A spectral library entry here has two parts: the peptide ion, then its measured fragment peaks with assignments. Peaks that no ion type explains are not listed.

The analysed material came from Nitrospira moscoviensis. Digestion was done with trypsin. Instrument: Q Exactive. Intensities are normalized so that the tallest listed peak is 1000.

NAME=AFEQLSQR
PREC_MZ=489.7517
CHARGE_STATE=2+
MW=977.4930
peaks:
84.04/69 = immonium E-18
86.10/98 = immonium L/I
101.07/69 = immonium Q
102.05/68 = immonium E
112.09/17 = immonium R-17
120.08/949 = immonium F
158.09/23 = y1-17
175.12/175 = y1
191.12/1000 = a2
214.15/16 = internal-QL-28
216.10/48 = internal-SQ
219.11/319 = b2
240.10/125 = internal-EQ-18
242.15/13 = internal-QL
249.12/77 = internal-FE-28
258.11/74 = internal-EQ
277.12/56 = internal-FE
286.15/51 = y2-17
303.18/69 = y2
307.17/33 = y5-18^2
329.18/13 = internal-QLS
348.15/24 = b3
373.18/66 = y3-17
390.21/347 = y3
405.17/16 = internal-FEQ
476.21/14 = b4
486.26/19 = y4-17
503.29/288 = y4
613.34/41 = y5-18
614.32/90 = y5-17
631.35/291 = y5
742.38/77 = y6-18
760.39/400 = y6
907.45/14 = y7
Conf.: 99%

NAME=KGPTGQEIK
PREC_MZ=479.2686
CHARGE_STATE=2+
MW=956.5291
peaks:
70.07/155 = immonium P
84.08/1000 = immonium K-17
86.10/295 = immonium L/I
101.11/96 = a1
102.06/65 = immonium E
129.10/738 = y1-18
130.09/226 = y1-17
147.11/457 = y1
186.12/57 = b2
256.13/43 = internal-GPT
260.19/177 = y2
386.71/59 = y7^2
569.30/46 = b6
574.31/50 = y5
698.34/112 = b7
772.40/79 = y7
829.43/159 = y8
Conf.: 99%